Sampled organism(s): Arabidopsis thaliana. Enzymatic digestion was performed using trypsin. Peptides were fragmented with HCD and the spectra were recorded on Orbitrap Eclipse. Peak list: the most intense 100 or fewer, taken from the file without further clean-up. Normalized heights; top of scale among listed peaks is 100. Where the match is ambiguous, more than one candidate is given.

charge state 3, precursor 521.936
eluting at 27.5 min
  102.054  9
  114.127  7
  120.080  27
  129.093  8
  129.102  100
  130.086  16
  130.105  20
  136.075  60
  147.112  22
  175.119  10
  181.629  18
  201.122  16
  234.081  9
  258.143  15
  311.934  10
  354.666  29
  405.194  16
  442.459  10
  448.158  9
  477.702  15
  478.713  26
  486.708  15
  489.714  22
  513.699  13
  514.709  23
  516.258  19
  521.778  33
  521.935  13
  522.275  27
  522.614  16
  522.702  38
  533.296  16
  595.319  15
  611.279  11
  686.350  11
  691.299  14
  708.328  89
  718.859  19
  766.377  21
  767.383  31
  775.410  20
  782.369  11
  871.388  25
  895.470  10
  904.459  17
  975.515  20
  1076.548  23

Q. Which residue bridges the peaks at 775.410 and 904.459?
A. The spacing comes out at 129.049. That corresponds to glutamate (E), residue mass 129.043.

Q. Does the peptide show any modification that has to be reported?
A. Negative.

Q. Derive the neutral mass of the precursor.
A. It comes to 1562.786 Da, via (m/z − 1.00728) × 3.

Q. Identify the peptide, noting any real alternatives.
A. KMDLTAEELKEEK (near certain, 99%)

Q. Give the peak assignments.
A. 102.054 -> immonium E, 129.102 -> y1-H2O, 130.086 -> y1-NH3, 130.105 -> y1-H2O isotope, 147.112 -> y1, 258.143 -> y2-H2O, 405.194 -> y3, 516.258 -> b9++, 521.935 -> precursor+++, 533.296 -> y4, 595.319 -> y10++, 775.410 -> y6, 904.459 -> y7, 975.515 -> y8, 1076.548 -> y9

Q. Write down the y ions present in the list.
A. y1, y3, y4, y6, y7, y8, y9 and y10.